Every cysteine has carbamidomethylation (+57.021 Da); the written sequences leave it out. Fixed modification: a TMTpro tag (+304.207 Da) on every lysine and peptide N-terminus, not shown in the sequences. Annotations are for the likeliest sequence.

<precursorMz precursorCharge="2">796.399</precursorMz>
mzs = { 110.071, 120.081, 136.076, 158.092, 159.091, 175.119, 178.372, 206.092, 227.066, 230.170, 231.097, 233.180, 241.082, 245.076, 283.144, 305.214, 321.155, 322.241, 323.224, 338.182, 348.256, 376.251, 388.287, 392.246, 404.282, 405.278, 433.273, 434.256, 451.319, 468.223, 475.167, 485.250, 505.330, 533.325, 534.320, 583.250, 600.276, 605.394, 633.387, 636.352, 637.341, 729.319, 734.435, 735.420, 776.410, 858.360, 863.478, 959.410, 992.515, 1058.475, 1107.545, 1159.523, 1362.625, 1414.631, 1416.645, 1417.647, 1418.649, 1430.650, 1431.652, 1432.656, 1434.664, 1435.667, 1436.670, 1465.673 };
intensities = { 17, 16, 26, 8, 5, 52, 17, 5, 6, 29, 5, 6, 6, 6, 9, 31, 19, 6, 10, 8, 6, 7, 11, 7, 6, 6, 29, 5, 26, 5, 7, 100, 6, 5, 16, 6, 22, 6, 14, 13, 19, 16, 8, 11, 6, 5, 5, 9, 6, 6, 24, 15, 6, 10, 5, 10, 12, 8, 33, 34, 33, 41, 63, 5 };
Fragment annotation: 175.119: y1 +R | 338.182: y2 +Y | 485.250: y3 +F | 600.276: y4 +D | 729.319: y5 +E | 858.360: y6 +E | 959.410: y7 +T | 1058.475: y8 +V | 1159.523: y9 +T | 433.273: b1 +Q | 534.320: b2 +T | 633.387: b3 +V | 734.435: b4 +T | 863.478: b5 +E | 992.515: b6 +E | 1107.545: b7 +D | 158.092: y1-NH3 | 321.155: y2-NH3 | 468.223: y3-NH3 | 583.250: y4-NH3 | 405.278: a1 | 605.394: a3 | 227.066: ED-H2O internal | 231.097: TE internal | 245.076: ED internal | 475.167: TEED internal | 120.081: Imm-F | 136.076: Imm-Y | 305.214: whole tag
Top candidate: QTVTEEDFYR, probability 0.99
Molecular formula: C64[13C]7H107N15[15N]2O24
Calculated monoisotopic mass: 1590.7850 Da
Backbone bonds with an ion: 9 of 9
From protein: Bile salt-activated lipase (Cel, Q64285)
Protein positions: 357-366
Organism: Mus musculus
Neutral mass: 1590.783 Da
Order not shown by the fragments: none

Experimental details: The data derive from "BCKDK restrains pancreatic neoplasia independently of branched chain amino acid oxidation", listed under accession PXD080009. Taxonomy: Mus musculus. For digestion, trypsin was used. Instrument = Orbitrap Fusion Lumos; fragmentation = HCD.